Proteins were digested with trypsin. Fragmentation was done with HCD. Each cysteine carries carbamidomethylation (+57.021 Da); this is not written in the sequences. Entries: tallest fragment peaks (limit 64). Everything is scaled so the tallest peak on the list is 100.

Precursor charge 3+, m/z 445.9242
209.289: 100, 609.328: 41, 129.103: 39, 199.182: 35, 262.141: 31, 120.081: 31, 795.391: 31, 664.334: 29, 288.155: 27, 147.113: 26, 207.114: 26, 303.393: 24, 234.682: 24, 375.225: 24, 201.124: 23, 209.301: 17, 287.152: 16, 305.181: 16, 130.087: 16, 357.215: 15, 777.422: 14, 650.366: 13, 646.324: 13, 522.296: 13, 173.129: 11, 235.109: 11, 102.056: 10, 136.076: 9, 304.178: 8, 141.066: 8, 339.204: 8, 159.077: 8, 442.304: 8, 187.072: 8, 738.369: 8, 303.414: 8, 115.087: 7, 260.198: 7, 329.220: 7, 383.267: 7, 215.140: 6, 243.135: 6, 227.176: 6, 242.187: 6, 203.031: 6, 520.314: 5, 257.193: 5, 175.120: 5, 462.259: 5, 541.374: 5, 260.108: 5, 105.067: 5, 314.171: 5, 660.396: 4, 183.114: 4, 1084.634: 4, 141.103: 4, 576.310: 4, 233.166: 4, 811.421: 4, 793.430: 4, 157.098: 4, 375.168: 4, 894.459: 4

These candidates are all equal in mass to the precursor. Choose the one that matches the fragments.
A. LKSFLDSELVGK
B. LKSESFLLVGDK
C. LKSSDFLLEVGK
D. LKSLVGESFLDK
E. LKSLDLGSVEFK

Candidate D. For the b and y ions, the match counts are 3 for A, 4 for B, 3 for C, 12 for D and 7 for E.

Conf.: 99%
Fragment assignments: 147.113 y_1, 262.141 y_2, 375.225 y_3, 522.296 y_4, 609.328 y_5, 738.369 y_6, 795.391 y_7, 894.459 y_8, 242.187 b_2, 329.220 b_3, 442.304 b_4, 541.374 b_5, 129.103 y_1-H2O, 130.087 y_1-NH3, 357.215 y_3-H2O, 102.056 Imm-E, 120.081 Imm-F